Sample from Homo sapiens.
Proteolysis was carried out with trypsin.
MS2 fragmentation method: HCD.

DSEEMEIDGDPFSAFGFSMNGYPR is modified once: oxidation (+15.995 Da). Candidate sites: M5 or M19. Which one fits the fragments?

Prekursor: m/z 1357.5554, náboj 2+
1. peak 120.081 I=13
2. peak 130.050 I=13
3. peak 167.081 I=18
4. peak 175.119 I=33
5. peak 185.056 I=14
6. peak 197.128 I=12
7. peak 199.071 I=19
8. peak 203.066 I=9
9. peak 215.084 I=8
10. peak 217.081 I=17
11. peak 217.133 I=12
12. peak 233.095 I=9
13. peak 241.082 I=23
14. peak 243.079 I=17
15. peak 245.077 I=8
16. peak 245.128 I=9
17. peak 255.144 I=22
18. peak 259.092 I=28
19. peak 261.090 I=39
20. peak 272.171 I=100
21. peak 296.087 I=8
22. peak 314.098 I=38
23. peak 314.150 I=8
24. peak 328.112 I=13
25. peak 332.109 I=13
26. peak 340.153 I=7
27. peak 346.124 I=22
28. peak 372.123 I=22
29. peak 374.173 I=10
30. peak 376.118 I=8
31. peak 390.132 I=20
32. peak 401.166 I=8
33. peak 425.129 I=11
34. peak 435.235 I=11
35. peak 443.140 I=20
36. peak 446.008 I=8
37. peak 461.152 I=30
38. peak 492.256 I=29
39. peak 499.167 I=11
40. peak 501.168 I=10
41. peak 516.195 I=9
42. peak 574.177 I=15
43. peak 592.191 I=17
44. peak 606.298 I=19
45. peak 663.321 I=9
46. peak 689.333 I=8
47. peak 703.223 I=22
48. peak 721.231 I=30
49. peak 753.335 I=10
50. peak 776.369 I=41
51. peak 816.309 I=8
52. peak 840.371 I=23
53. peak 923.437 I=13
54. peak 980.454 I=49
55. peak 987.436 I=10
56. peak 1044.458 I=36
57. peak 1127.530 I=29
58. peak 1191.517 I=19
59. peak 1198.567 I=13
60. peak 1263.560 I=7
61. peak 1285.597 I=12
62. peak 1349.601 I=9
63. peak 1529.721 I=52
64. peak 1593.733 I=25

The peptide is DSEEMEIDGDPFSAFGFSM(ox)NGYPR, with the modification on M19. Placement on M19 fits b6 at 721.231, y7 at 840.371 and y9 at 1044.458; placement on M5 does not.

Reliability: 99%
Explained peaks:
* 175.119 = y1
* 272.171 = y2
* 435.235 = y3
* 492.256 = y4
* 606.298 = y5
* 753.335 = y6
* 840.371 = y7
* 987.436 = y8
* 1044.458 = y9
* 1191.517 = y10
* 1349.601 = y12
* 203.066 = b2
* 332.109 = b3
* 461.152 = b4
* 592.191 = b5
* 721.231 = b6
* 255.144 = y2-17
* 689.333 = y6-64
* 776.369 = y7-64
* 923.437 = y8-64
* 980.454 = y9-64
* 1127.530 = y10-64
* 1198.567 = y11-64
* 1285.597 = y12-64
* 1529.721 = y14-64
* 185.056 = b2-18
* 314.098 = b3-18
* 443.140 = b4-18
* 574.177 = b5-18
* 703.223 = b6-18
* 816.309 = b7-18
* 199.071 = int SE-18
* 217.081 = int SE
* 217.133 = int PF-28
* 233.095 = int EM-28
* 241.082 = int EE-18
* 243.079 = int EM-18
* 245.128 = int PF
* 259.092 = int EE
* 261.090 = int EM
* 328.112 = int SEE-18
* 346.124 = int SEE
* 372.123 = int EEM-18
* 374.173 = int MEI
* 390.132 = int EEM
* 401.166 = int IDGD
* 120.081 = imm. F